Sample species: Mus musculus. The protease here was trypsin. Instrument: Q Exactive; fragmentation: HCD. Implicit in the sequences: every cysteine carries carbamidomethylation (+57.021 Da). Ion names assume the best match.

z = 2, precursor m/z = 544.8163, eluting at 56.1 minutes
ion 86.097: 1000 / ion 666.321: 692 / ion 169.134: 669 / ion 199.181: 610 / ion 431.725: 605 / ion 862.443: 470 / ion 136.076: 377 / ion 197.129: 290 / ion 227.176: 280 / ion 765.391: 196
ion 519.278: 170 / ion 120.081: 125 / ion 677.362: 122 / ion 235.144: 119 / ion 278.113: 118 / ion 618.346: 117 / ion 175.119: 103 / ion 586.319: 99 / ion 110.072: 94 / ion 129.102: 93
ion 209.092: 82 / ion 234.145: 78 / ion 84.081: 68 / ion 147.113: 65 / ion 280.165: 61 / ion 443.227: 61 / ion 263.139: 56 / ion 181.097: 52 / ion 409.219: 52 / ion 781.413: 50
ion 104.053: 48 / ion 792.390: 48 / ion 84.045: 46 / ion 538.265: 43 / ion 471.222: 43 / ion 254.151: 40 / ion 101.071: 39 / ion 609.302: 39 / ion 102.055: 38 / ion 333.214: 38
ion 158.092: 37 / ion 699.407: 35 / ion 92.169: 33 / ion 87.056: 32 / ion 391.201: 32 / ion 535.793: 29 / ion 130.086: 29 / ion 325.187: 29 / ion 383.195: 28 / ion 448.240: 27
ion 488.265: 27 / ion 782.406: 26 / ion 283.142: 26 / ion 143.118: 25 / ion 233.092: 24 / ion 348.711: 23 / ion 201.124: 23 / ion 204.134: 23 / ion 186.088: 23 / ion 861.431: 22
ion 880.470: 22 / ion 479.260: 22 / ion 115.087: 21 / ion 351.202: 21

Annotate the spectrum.
immonium E-H2O (84.045), immonium L/I (86.097), immonium E (102.055), immonium F (120.081), y1-NH3 (158.092), int PV-CO (169.134), y1 (175.119), int PV (197.129), a2 (199.181), b2 (227.176), int PVG (254.151), int PVGA (325.187), y7^2 (383.195), y3 (409.219), y8^2 (431.725), y9-H2O^2 (479.260), y9^2 (488.265), y4 (538.265), y5 (609.302), y6 (666.321), y7 (765.391), y8 (862.443)

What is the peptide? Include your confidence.
ILPVGAESFR
Probability: 99%
Other candidates: nothing close

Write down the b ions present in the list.
b2.

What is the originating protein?
Gamma-enolase (Eno2, P17183), residues 170 to 179.